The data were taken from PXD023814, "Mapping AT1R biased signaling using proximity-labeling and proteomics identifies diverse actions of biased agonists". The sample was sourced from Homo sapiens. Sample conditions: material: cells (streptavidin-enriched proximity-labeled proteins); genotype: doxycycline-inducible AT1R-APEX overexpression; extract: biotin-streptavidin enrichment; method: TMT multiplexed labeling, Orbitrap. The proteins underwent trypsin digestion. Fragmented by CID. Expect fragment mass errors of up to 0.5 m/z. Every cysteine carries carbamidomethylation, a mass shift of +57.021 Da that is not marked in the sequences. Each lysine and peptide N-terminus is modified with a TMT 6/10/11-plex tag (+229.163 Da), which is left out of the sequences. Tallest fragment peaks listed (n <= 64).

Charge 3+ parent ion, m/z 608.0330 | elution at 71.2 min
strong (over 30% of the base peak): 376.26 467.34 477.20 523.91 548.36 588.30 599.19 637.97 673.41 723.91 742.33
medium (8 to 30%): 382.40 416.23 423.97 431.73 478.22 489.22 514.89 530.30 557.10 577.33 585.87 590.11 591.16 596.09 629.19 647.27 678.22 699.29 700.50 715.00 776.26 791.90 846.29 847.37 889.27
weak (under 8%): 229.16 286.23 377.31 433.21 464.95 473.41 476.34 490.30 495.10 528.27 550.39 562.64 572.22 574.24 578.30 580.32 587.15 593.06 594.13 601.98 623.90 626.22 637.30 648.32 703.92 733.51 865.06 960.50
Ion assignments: y1+ +K at 376.26, y2+ +T at 477.20, y3+ +A at 548.36, y4+ +V at 647.27, y5+ +E at 776.26, y7+ +AL at 960.50, y9++ +HV at 599.19, y11++ +PL at 703.92, b2+ +AD at 416.23, b4+ +PL at 626.22, b5++ +H at 382.40, b6++ +V at 431.73, b7++ +A at 467.34, b8++ +L at 523.91, b9++ +E at 588.30, b10++ +V at 637.97, b11++ +A at 673.41, b12++ +T at 723.91, b8-H2O++ at 514.89, b12-H2O++ at 715.00, y8++ or y3-H2O+ at 530.30, y1+ 13C at 377.31, y2+ 13C at 478.22, y4+ 13C at 648.32
Top candidate: ADPLHVALEVATK
Confidence: 99%
Not ruled out: none
Modified residues: only the fixed ones | Chemical formula: C77[13C]8H142N18[15N]2O23 | Calculated monoisotopic mass: 1821.0766 Da | Error: +0.3 ppm | Matched intensity: 67% | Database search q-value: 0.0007 | From protein: Rho GTPase-activating protein 39 (ARHGAP39, Q9C0H5) | Neutral mass: 1821.077 Da